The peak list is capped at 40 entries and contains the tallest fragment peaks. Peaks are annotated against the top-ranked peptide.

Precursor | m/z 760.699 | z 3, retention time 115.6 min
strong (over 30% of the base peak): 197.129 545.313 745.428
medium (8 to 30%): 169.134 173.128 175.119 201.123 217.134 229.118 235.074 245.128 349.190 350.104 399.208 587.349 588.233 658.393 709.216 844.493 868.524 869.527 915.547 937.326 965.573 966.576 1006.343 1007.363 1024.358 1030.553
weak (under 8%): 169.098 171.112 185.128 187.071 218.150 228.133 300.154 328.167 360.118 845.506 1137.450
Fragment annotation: 545.313: y5 | 745.428: y7 | 197.129: internal-PV | 1006.343: b9-H2O | 709.216: b6 | 349.190: y3 | 844.493: y8 | 1030.553: y10 | 229.118: internal-ID | 235.074: b2 | 588.233: internal-PDM[Oxidation]ID | 658.393: y6 | 1024.358: b9 | 915.547: y9 | 201.123: y2-NH3 | 169.134: internal-PV-CO | 350.104: b3 | 399.208: internal-PVMA | 937.326: b8 | 1137.450: b10 | 218.150: y2 | 171.112: internal-AV | 187.071: internal-DA | 300.154: internal-IDA | 328.167: internal-PVM
Assignment: M[Oxidation]SDPDM[Oxidation]IDSIIDAVSIPVMAK, very high, 99%
Elemental formula: C96H162N22O35S3 | Calculated mass: 2279.0735 Da | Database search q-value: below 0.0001 | From protein: Pyridoxal 5'-phosphate synthase subunit PdxS (pdxS, A0AAD3X558) | Location: 64-84 | Precursor neutral mass: 2279.075 Da | Order not fixed by the main ion series: M1-S2, P4-M6, I7-D8, P17-V18, A20-K21

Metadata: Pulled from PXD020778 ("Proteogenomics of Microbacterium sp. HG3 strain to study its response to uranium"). organism=Microbacterium sp. Sample details: strain: HG3. Protease used: trypsin. The spectra were recorded on Q Exactive HF.